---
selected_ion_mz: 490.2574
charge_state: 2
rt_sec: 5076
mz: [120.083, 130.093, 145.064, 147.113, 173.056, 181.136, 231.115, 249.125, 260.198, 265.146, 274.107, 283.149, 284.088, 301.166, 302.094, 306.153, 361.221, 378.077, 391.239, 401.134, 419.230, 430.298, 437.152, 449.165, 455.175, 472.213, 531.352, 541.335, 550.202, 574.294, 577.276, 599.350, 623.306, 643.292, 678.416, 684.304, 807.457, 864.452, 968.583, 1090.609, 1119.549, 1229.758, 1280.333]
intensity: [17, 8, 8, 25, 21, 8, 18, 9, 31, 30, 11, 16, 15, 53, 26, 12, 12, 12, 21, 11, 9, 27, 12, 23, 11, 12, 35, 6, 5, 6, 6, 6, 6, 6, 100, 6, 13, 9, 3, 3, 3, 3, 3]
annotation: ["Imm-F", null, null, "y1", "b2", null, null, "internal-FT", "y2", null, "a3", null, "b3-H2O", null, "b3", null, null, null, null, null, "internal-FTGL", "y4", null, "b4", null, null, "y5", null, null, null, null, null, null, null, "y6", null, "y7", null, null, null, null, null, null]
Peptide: DGEFTGLLK
Chance of being right: 0.99
Calculated mass: 978.5022 Da | Backbone bonds with an ion: 6 of 8 | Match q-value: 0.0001 | Precursor neutral mass: 978.500 Da | Residues whose order the peaks leave open: D1-G2, G6-L7

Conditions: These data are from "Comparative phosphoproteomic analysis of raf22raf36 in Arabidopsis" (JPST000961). The sample analysed here came from Arabidopsis thaliana. Cleavage enzyme: trypsin. Instrument = TripleTOF 5600.